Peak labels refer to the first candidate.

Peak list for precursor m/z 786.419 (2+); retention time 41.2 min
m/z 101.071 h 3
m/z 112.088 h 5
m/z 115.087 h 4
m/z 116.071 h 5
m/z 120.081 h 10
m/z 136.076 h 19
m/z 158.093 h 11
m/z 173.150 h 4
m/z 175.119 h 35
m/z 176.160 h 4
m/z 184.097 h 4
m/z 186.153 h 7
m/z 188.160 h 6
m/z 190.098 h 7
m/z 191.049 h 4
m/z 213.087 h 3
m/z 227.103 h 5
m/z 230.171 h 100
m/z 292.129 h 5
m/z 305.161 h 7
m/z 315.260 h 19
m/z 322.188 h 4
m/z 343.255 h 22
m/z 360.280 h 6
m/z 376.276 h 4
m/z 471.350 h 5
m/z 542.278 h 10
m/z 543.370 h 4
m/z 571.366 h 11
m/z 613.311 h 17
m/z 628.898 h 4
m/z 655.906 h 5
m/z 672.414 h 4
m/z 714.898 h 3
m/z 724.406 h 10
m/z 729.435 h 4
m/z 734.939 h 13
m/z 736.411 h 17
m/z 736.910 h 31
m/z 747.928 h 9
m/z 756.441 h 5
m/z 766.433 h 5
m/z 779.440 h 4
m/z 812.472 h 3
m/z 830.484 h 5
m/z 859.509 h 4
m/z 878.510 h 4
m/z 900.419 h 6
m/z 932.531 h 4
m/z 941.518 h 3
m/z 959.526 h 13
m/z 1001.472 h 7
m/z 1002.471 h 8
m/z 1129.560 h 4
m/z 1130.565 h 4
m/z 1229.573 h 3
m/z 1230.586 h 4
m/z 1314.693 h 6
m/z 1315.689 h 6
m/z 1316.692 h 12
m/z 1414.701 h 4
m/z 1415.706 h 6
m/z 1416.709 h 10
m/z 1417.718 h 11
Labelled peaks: immonium Q = 101.071, immonium R-NH3 = 112.088, immonium F = 120.081, immonium Y = 136.076, y1-NH3 = 158.093, y1 = 175.119, cleaved tag = 230.171, y2-NH3 = 305.161, a1 = 315.260, y2 = 322.188, b1 = 343.255, a2 = 543.370, b2 = 571.366, y4 = 613.311, b3 = 672.414, b4 = 729.435, b5-H2O = 812.472, b5 = 830.484, y7 = 900.419, b6-H2O = 941.518, b6 = 959.526, y8 = 1001.472, y8 iso1 = 1002.471, y9 = 1229.573, y9 iso1 = 1230.586
First choice: [TMT6plex]-LK[Succinyl]TGTEYQFR, 0.90
Modified residues: a TMT 6/10/11-plex tag on the N-terminus and succinylation on K2 | Chemical formula: C68[13C]4H111N16[15N]O22 | Calculated mass: 1570.8194 Da | Explained intensity: 56% | Backbone bonds with an ion: 8 of 9 | Organism: Mus musculus | Precursor neutral mass: 1570.823 Da | Order not fixed by the main ion series: Y7-Q8

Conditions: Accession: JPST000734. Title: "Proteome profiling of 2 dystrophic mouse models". Source organism: Mus musculus. Recorded for this sample: strain: C57BL/6 background; material: tibialis anterior muscle; health: mixed: healthy and Duchenne muscular dystrophy models; time: 16 weeks of age; multiplexed genotypes: wild type, mdx, mdx52 (3 mice each); fraction: IEF fraction 49. Proteins were cut into peptides with trypsin. For these measurements the instrument was Q Exactive and fragmentation was done by HCD.